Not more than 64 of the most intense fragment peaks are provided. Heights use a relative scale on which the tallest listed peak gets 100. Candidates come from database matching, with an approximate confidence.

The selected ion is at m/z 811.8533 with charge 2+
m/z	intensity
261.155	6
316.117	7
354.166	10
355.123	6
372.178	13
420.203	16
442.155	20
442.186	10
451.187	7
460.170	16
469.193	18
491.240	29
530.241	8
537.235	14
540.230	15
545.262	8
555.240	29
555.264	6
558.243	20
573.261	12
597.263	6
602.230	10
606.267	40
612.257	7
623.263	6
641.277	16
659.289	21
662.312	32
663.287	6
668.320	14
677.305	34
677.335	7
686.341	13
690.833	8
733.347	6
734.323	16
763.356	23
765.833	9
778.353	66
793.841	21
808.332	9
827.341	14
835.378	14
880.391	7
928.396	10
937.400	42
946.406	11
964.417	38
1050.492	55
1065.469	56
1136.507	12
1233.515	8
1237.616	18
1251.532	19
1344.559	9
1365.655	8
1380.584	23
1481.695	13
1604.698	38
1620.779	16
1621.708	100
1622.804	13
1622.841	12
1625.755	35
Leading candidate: ELEDATE(+57.02)TADAMNR
Confidence: 75%
Next best: none close
Ions assigned: 420.203: y3 | 491.240: y4 | 606.267: y5 | 677.305: y6 | 778.353: y7 | 964.417: y8 | 1065.469: y9 | 1136.507: y10 | 1251.532: y11 | 1380.584: y12 | 372.178: b3 | 558.243: b5 | 659.289: b6 | 946.406: b8 | 1233.515: y11-H2O | 354.166: b3-H2O | 469.193: b4-H2O | 540.230: b5-H2O | 641.277: b6-H2O | 827.341: b7-H2O | 928.396: b8-H2O | 316.117: EDA internal

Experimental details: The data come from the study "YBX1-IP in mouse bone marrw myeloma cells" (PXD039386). This one is from Mus musculus. Protease for the digest: trypsin. Data were collected with CID fragmentation on Q Exactive HF.